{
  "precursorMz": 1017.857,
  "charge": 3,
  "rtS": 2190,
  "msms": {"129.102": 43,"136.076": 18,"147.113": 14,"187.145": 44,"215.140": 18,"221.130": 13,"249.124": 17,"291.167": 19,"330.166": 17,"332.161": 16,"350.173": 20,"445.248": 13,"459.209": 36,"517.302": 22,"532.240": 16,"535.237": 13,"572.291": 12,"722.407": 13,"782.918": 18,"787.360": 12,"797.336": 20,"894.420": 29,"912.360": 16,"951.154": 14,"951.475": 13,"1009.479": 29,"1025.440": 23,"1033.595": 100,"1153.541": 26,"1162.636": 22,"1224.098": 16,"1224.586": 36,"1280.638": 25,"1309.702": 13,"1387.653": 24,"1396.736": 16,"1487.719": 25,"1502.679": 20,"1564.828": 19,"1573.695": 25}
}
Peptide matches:
  TLDEIQNDVTKETPASFEPTIDYVVVK (prob. 90%)
PTMs: none | Calculated mass: 3050.5336 Da | Measured neutral mass: 3050.549 Da
Peak labels: 1033.595 [y9], 187.145 [a2], 129.102 [y1-H2O], 459.209 [b4], 1487.719 [b13], 517.302 [y9 2+], 1162.636 [y10], 1564.828 [y14], 136.076 [Imm-Y], 215.140 [b2], 782.918 [y14 2+], 330.166 [b3], 532.240 [PASFE internal], 1396.736 [y12], 147.113 [y1], 1309.702 [y11], 722.407 [y6], 572.291 [b5]
Probably mixed in: TFTIADYAKLDFDEDSGK [z=2] - 249.124 [b2], 291.167 [y3], 350.173 [b3], 535.237 [y5], 797.336 [y7], 912.360 [y8], 1025.440 [y9], 1153.541 [y10], 1573.695 [y14]

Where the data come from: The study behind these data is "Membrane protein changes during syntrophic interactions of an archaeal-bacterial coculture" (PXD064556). Species listed for the study: Nitratidesulfovibrio vulgaris str. Hildenborough and Methanococcus maripaludis S2. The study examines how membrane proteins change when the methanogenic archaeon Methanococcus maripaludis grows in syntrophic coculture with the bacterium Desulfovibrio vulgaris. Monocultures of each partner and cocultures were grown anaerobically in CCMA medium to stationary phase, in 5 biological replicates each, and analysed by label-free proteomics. Sample details: treatment: monoculture; material: whole cells; medium: CCMA medium, anaerobic, 37 °C; time: stationary phase. Enzymatic digestion was performed using trypsin. The mass spectrometer used was Orbitrap Exploris 480, with HCD as the fragmentation method.